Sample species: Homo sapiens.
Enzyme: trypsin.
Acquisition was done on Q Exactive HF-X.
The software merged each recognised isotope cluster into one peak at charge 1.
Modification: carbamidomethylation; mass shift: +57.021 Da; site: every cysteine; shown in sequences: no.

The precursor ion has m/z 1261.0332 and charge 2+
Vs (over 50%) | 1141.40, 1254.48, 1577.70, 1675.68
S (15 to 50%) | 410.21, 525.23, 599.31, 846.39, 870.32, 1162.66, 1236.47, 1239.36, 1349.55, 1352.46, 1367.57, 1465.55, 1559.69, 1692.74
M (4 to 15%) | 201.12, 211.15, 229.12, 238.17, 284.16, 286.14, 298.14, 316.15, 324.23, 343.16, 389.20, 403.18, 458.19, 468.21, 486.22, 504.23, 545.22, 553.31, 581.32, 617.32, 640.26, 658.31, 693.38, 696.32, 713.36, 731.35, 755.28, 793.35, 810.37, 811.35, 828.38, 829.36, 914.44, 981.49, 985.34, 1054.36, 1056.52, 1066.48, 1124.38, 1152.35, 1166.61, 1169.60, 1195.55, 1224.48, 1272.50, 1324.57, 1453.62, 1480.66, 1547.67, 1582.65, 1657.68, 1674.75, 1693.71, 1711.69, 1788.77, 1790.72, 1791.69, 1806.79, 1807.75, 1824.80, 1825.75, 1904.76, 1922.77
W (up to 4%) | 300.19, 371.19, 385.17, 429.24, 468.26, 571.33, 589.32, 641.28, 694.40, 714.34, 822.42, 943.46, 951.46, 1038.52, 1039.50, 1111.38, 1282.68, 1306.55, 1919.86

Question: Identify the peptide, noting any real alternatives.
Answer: TSLSDLNDPIILSS(ph)DDDDDNDR(+6)
Probability: 99%

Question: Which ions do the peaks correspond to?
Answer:
y3: 410.21
y4: 525.23
y5: 640.26
y6: 755.28
y7: 870.32
y8: 985.34
y9: 1152.35
y10: 1239.36
y11: 1352.46
y12: 1465.55
y14: 1675.68
y15: 1790.72
y16: 1904.76
b4: 389.20
b5: 504.23
b6: 617.32
b7: 731.35
b8: 846.39
b10: 1056.52
b11: 1169.60
b12: 1282.68
y9-98: 1054.36
y10-98: 1141.40
y11-98: 1254.48
y12-98: 1367.57
y13-98: 1480.66
y14-98: 1577.70
y14-18: 1657.68
y15-98: 1692.74
y16-98: 1806.79
y17-98: 1919.86
b3-18: 284.16
b4-18: 371.19
b5-18: 486.22
b6-18: 599.31
b7-18: 713.36
b8-18: 828.38
b8-17: 829.36
b10-18: 1038.52
b10-17: 1039.50
a6: 589.32
internal SL: 201.12
internal PI: 211.15
internal DL: 229.12
internal LSD-18: 298.14
internal LSD: 316.15
internal PII: 324.23
internal DLN: 343.16
internal SLSD: 403.18
internal LSDL: 429.24
internal DLND: 458.19

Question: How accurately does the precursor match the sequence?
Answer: Error +1.4 ppm vs. calculated m/z 1261.0315.

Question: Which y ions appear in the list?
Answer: y3, y4, y5, y6, y7, y8, y9, y10, y11, y12, y14, y15 and y16.

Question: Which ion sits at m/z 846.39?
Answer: The signal at m/z 846.39 corresponds to b8, namely the first 8 residues (TSLSDLND), charge 1+.

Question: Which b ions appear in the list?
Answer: b4, b5, b6, b7, b8, b10, b11 and b12.